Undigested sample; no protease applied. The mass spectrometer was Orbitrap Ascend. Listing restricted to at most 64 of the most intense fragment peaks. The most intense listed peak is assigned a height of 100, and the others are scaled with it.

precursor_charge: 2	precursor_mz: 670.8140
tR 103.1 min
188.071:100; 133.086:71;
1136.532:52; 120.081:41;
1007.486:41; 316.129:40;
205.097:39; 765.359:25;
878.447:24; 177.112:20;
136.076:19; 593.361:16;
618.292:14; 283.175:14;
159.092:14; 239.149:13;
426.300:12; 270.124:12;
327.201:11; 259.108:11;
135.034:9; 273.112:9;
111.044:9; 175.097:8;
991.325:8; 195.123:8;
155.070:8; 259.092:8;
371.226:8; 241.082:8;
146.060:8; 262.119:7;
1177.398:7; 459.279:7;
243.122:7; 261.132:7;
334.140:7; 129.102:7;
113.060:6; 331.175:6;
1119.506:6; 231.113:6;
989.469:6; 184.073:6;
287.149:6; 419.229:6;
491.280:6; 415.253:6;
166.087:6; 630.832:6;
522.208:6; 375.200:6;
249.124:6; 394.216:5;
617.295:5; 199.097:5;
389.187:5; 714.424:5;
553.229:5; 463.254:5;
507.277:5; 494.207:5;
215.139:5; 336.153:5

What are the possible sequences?
KEMTQFLEEW
Conf.: 0.99

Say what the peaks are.
ion	m/z
y1	205.10
y2	334.14
b3	389.19
b5	618.29
b6	765.36
b7	878.45
b8	1007.49
b9	1136.53
y2-H2O	316.13
b8-H2O	989.47
b9-NH3	1119.51
immonium F	120.08
immonium W	159.09

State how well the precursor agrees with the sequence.
From the calculated m/z, 670.8132, an error of +1.2 ppm follows.

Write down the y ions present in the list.
y1 and y2.